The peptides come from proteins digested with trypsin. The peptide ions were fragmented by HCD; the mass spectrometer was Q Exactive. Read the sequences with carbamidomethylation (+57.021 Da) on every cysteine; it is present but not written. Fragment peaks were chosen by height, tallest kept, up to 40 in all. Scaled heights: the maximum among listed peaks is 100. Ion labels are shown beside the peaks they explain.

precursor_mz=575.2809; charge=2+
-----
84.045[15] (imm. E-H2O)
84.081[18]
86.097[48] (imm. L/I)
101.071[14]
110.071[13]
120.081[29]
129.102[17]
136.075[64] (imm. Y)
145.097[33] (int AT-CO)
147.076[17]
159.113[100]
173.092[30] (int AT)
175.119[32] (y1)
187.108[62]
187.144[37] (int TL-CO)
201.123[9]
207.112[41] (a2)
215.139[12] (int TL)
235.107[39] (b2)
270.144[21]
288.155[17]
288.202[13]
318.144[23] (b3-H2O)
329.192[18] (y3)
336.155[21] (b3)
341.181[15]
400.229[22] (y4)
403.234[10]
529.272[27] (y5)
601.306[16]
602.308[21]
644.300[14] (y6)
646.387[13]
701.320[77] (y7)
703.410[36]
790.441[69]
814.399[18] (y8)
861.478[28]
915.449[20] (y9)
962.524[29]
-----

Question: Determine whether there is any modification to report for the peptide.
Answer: No modification to report.

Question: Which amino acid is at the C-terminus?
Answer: Arginine (R)

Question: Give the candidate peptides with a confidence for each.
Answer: YATLGDEAPGR (0.99)